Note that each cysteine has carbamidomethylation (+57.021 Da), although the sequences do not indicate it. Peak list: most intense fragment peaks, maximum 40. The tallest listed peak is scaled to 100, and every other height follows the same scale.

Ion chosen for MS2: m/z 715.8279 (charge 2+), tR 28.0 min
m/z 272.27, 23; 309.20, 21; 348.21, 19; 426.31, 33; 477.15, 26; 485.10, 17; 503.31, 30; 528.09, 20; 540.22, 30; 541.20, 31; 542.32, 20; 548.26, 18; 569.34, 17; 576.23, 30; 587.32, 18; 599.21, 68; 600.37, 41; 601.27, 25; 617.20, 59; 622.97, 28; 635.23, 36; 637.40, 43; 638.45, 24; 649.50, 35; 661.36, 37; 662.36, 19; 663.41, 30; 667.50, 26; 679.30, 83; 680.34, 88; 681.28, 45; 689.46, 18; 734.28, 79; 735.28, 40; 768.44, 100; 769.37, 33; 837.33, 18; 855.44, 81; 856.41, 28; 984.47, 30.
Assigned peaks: 272.27: y2, 503.31: y5, 548.26: a5, 576.23: b5, 600.37: y6, 622.97: y12 2+, 663.41: b6, 734.28: b7, 735.28: b7 isotope, 768.44: y8, 769.37: y8 isotope, 855.44: y9, 856.41: y9 isotope, 984.47: y10
Top hit: VSMEESAPPSGSPR - 90%
Molecular formula: C58H95N17O23S | Monoisotopic mass: 1429.6507 Da | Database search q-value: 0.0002 | Precursor neutral mass: 1429.641 Da | Residues whose order the peaks leave open: V1-S2, M3-E4, S10-S12, P13-R14

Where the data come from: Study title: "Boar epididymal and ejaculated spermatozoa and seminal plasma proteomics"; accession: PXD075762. The origin of the sample is Sus scrofa domesticus. The sample: strain: Pietrain; material: ejaculated spermatozoa; health: mature fertile; fraction: gel band 3; extract: SDS extraction, SDS-PAGE in-gel tryptic digest. The peptides result from digestion with trypsin. Acquired on LTQ Orbitrap Velos with CID. Fragment tolerance: 0.5 m/z.